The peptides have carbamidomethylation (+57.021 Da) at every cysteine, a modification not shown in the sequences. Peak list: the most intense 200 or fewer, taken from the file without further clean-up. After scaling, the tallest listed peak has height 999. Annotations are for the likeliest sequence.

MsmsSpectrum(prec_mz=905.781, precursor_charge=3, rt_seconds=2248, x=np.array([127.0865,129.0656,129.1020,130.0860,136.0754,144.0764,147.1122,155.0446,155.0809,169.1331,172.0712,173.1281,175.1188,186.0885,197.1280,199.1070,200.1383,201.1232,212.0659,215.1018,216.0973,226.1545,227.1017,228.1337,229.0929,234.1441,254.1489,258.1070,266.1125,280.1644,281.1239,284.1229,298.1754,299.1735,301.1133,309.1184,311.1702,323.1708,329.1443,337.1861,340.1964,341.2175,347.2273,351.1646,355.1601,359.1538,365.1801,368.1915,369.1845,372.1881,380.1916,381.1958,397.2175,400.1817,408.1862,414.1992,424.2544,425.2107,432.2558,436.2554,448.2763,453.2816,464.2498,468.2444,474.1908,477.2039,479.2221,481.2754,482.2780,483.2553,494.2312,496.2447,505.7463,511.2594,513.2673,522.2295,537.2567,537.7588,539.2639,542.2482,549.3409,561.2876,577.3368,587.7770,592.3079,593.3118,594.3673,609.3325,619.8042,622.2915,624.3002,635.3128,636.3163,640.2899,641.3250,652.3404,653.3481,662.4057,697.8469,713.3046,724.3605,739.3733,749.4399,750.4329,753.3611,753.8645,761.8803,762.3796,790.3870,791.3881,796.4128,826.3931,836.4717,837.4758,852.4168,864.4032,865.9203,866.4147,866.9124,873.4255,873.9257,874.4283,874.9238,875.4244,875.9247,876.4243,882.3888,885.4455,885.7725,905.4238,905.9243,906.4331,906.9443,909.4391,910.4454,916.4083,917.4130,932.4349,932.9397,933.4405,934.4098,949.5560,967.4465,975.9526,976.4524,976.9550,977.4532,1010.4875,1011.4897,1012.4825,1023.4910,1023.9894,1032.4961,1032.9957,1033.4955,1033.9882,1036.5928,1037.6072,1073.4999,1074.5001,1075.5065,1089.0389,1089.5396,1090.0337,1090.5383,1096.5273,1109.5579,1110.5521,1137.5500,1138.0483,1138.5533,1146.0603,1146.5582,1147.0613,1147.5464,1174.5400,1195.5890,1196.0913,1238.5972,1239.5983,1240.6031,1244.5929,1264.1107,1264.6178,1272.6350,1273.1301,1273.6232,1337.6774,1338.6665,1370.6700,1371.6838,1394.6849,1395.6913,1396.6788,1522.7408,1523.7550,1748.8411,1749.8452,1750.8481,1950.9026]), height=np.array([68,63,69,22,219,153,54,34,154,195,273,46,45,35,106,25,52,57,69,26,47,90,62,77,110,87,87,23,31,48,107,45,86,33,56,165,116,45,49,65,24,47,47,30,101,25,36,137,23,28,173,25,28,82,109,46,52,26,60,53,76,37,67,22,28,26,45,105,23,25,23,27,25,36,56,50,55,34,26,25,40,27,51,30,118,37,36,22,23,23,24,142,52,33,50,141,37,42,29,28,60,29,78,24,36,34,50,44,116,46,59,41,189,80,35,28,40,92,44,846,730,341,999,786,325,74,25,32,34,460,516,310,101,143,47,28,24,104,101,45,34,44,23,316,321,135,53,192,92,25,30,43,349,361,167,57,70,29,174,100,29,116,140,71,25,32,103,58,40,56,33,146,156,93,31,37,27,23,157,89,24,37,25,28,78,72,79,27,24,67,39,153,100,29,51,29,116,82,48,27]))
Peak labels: 127.0865 -> int(GP-28), 129.1020 -> y1-18, 130.0860 -> y1-17, 136.0754 -> imm(Y), 144.0764 -> a1, 147.1122 -> y1, 155.0809 -> int(GP), 169.1331 -> int(PV-28), 172.0712 -> b1, 173.1281 -> int(LS-28), 186.0885 -> int(QG), 197.1280 -> int(PV), 199.1070 -> int(PE-28), 200.1383 -> int(NL-28), 201.1232 -> int(LS), 212.0659 -> b2-17, 227.1017 -> int(PE), 228.1337 -> int(NL), 229.0929 -> b2, 254.1489 -> int(GPV), 258.1070 -> int(EQ), 309.1184 -> b3-17, 311.1702 -> int(PVN), 341.2175 -> int(NLL), 355.1601 -> int(PEQ), 368.1915 -> int(GPVN), 397.2175 -> a4, 408.1862 -> b4-17, 414.1992 -> int(EQGV), 424.2544 -> int(PVNL), 425.2107 -> b4, 432.2558 -> y3, 505.7463 -> y8^2, 522.2295 -> b5-17, 619.8042 -> y10^2, 635.3128 -> b6-17, 636.3163 -> b6-17 M+1, 640.2899 -> int(PEQGVE), 652.3404 -> b6, 653.3481 -> b6 M+1, 697.8469 -> y12^2, 724.3605 -> y5, 753.3611 -> y13-17^2, 753.8645 -> y13-17^2 M+1, 761.8803 -> y13^2, 762.3796 -> y13^2 M+1, 826.3931 -> y14^2, 852.4168 -> y6, 865.9203 -> y15-18^2, 866.4147 -> y15-17^2, 866.9124 -> y15-17^2 M+1, 874.9238 -> y15^2, 875.4244 -> y15^2 M+1, 875.9247 -> y15^2 M+2, 876.4243 -> y15^2 M+3, 909.4391 -> y7, 910.4454 -> y7 M+1, 932.4349 -> y16^2, 932.9397 -> y16^2 M+1, 933.4405 -> y16^2 M+2, 967.4465 -> y17-17^2, 975.9526 -> y17^2, 976.4524 -> y17^2 M+1, 976.9550 -> y17^2 M+2, 977.4532 -> y17^2 M+3, 1010.4875 -> y8, 1011.4897 -> y8 M+1, 1023.4910 -> y18-18^2, 1023.9894 -> y18-17^2, 1032.4961 -> y18^2, 1032.9957 -> y18^2 M+1, 1033.4955 -> y18^2 M+2, 1033.9882 -> y18^2 M+3, 1089.0389 -> y19^2, 1089.5396 -> y19^2 M+1, 1090.0337 -> y19^2 M+2, 1090.5383 -> y19^2 M+3, 1109.5579 -> y9, 1110.5521 -> y9 M+1, 1137.5500 -> y20-17^2, 1138.0483 -> y20-17^2 M+1, 1138.5533 -> y20-17^2 M+2, 1146.0603 -> y20^2, 1146.5582 -> y20^2 M+1, 1147.0613 -> y20^2 M+2, 1195.5890 -> y21^2, 1196.0913 -> y21^2 M+1, 1238.5972 -> y10, 1239.5983 -> y10 M+1, 1240.6031 -> y10 M+2, 1264.1107 -> y23-17^2, 1264.6178 -> y23-17^2 M+1, 1272.6350 -> y23^2, 1273.1301 -> y23^2 M+1, 1273.6232 -> y23^2 M+2, 1337.6774 -> y11, 1394.6849 -> y12, 1395.6913 -> y12 M+1, 1522.7408 -> y13, 1523.7550 -> y13 M+1, 1748.8411 -> y15, 1749.8452 -> y15 M+1, 1750.8481 -> y15 M+2, 1950.9026 -> y17
Assignment: [+43.0058]-QGPVNLLSDPEQGVEVTGQYEREK (confidence 99%)
Modified residues: carbamylation on the N-terminus; Molecular formula: C115H183N33O43; Theoretical neutral mass: 2714.3148 Da; Source protein: Inter-alpha-trypsin inhibitor heavy chain H4 (ITIH4, Q14624); Protein positions: 754-777; Protein's organism: Homo sapiens; Order not shown by the fragments: Y20-E21, R22-E23

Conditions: The sample originates from Homo sapiens. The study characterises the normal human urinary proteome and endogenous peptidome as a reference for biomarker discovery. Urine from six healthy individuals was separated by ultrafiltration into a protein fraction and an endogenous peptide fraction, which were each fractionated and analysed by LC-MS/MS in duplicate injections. Conditions of this sample: material: urine; clinical group: healthy; extract: protein fraction (ultrafiltration retentate, digested); fraction: fraction 3-5; method: LC-MS/MS, Q Exactive. Fragmented using HCD.